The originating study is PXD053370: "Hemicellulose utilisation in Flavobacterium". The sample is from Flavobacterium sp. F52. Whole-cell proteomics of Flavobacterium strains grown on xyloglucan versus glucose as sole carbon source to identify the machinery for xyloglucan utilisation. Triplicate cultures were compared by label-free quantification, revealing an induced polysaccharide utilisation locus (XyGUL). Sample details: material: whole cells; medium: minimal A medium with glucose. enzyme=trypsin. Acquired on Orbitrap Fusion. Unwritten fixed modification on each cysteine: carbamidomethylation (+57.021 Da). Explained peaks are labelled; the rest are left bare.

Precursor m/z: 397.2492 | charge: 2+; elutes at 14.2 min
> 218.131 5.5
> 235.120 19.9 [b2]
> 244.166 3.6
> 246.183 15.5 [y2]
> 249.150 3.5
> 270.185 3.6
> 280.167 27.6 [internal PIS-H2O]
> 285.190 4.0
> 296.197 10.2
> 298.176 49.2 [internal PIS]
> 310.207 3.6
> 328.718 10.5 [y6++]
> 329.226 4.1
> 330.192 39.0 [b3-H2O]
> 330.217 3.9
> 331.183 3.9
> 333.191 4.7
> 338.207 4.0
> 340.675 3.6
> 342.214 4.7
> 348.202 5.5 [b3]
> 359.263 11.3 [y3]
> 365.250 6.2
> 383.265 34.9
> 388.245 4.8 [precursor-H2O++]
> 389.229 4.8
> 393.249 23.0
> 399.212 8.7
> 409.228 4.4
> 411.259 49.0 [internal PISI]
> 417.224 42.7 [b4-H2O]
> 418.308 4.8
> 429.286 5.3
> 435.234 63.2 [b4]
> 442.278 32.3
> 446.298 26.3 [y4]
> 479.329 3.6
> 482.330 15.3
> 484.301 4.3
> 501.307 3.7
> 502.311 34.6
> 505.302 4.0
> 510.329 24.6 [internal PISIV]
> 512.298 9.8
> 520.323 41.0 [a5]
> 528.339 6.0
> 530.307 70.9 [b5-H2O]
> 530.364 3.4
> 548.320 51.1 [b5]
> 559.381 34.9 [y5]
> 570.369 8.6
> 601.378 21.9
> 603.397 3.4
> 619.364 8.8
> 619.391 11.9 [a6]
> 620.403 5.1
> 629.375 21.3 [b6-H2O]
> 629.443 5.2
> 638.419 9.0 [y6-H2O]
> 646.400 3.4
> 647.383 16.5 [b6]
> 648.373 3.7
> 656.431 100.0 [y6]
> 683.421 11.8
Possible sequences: {"HPISIVK": "85%", "HPISLVK": "15%"}
Modifications: none
Calculated mass: 792.4858 Da
Share of listed intensity explained: 68%
Cleavages seen: 6 of 6
Observed mass: 792.484 Da